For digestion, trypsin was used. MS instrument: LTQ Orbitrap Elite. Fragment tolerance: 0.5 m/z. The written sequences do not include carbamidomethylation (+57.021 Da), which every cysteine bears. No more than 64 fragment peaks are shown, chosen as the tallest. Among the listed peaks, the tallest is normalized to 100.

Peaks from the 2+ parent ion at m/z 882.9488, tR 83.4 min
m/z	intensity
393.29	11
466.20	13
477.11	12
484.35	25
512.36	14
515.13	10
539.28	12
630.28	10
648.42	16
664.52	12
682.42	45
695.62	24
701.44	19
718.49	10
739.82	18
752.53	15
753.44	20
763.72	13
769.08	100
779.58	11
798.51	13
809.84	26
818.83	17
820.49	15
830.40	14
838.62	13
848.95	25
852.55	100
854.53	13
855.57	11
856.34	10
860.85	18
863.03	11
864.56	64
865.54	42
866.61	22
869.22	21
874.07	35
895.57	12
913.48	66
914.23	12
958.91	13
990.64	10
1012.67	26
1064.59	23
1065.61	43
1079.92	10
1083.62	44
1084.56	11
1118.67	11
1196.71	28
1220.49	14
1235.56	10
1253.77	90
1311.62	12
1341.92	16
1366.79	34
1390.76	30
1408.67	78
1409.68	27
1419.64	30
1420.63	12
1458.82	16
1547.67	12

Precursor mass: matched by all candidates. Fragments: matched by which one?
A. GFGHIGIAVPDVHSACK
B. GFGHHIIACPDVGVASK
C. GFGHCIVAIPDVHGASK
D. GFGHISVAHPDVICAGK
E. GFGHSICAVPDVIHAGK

Choice A (GFGHIGIAVPDVHSACK). Matches among the b and y ions: 16 for A, 4 for B, 4 for C, 8 for D and 6 for E.

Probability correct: 99%
Ion assignments: a5 484.35, b5 512.36, b7-18 664.52, b7 682.42, y6 701.44, y14(2+) 752.53, b8 753.44, b9 852.55, y16(2+) 854.53, prec-18(2+) 874.07, y8 913.48, y9 1012.67, b11 1064.59, y10 1083.62, y10 isotope 1084.56, y11 1196.71, y12 1253.77, y13 1366.79, b15 1458.82